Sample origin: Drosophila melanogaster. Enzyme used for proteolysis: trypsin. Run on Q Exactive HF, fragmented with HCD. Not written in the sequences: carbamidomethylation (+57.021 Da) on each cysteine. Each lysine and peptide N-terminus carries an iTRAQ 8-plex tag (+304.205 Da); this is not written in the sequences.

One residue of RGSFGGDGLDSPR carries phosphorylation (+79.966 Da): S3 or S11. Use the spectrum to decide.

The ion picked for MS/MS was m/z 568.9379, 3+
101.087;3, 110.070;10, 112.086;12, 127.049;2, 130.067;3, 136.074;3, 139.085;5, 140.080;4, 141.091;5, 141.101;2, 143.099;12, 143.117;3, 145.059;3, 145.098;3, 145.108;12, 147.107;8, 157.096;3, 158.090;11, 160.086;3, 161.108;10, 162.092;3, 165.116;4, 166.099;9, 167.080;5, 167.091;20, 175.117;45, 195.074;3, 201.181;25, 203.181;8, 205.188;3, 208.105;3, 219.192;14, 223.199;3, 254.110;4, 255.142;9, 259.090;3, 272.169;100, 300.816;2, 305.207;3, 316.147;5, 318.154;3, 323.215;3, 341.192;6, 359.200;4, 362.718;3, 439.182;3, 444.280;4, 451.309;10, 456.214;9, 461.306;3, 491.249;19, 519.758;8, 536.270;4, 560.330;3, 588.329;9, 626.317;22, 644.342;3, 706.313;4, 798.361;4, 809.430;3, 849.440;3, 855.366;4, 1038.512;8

Assigned site S11: RGSFGGDGLDS[Phospho]PR. The observation of b7++ at 491.249, b8++ at 519.758 and b8 at 1038.512 is consistent with S11 and inconsistent with S3.

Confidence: 99%
Peak labels:
175.117  y1
272.169  y2
461.306  b1
491.249  b7++
1038.512  b8
519.758  b8++
158.090  y1-NH3
255.142  y2-NH3
341.192  y3-H3PO4
456.214  y4-H3PO4
626.317  y6-H3PO4
798.361  y8-H3PO4
588.329  b3-NH3
849.440  b6-NH3
536.270  p-H3PO4+++
127.049  int. GS-H2O
145.059  int. GS
112.086  immonium R-NH3
305.207  tag ion